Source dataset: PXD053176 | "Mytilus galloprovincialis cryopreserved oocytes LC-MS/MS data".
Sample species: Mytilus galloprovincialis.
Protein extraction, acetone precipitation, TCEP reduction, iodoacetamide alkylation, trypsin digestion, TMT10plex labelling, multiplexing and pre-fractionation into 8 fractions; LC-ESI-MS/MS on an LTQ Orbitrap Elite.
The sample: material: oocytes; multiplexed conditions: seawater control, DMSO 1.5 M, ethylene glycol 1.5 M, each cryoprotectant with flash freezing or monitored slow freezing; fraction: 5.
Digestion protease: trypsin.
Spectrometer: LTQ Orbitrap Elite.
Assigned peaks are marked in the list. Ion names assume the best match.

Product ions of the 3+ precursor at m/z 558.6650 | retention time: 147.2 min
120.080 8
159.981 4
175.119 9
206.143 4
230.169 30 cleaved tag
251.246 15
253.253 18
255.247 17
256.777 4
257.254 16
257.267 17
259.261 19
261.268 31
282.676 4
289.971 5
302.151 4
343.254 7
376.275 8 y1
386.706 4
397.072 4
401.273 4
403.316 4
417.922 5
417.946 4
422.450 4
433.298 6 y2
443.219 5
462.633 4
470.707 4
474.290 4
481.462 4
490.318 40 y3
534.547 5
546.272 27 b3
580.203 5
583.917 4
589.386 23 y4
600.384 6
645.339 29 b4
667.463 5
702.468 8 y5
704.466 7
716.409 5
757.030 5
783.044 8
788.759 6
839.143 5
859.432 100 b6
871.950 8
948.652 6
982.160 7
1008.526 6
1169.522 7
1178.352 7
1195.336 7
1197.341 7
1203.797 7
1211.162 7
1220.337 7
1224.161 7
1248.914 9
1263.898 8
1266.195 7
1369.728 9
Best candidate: (+229.16)-NSDVVDILVGGK(+229.16)
Est. probability: 0.99
Other candidates: nothing close
Modifications: a TMT 6/10/11-plex tag on the N-terminus and a TMT 6/10/11-plex tag on K12
Elemental formula: C68[13C]8H130N16[15N]2O23
Theoretical neutral mass: 1672.9765 Da
Explained intensity: 40%
Backbone bonds with an ion: 8 of 11
Organism: Mytilus galloprovincialis
Order not fixed by the main ion series: N1-D3, V5-D6